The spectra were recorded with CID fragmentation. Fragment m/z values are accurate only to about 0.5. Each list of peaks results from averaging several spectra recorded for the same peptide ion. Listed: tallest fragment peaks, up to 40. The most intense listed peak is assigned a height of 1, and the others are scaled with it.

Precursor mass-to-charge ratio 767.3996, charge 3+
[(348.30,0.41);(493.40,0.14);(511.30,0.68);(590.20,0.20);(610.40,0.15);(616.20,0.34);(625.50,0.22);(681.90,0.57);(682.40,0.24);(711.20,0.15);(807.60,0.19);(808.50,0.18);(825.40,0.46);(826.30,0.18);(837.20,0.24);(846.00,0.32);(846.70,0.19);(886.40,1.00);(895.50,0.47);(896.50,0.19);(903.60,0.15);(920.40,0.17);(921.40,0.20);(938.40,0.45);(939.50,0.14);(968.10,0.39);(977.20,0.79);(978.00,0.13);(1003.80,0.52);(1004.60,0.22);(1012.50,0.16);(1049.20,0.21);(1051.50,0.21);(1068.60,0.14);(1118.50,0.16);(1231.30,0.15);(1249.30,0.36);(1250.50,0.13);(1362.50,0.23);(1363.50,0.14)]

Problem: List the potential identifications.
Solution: FEAEISQLMSLIINTVYSNK [firm, 99%]

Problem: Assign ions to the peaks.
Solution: 348.30 y3 | 511.30 y4 | 610.40 y5 | 711.20 y6 | 825.40 y7 | 938.40 y8 | 1051.50 y9 | 1012.50 y18²⁺ | 590.20 b5 | 1049.20 b9 | 1249.30 b11 | 625.50 b11²⁺ | 1362.50 b12 | 681.90 b12²⁺ | 846.00 b15²⁺ | 895.50 b16²⁺ | 920.40 y8-H2O | 921.40 y8-NH3 | 903.60 y16-H2O²⁺ | 1118.50 b10-H2O | 616.20 b11-H2O²⁺ | 886.40 b16-H2O²⁺ | 968.10 b17-H2O²⁺ or y17-H2O²⁺ | 977.20 y17²⁺ or b17²⁺ | 826.30 y7 iso1 | 939.50 y8 iso1 | 1250.50 b11 iso1 | 1363.50 b12 iso1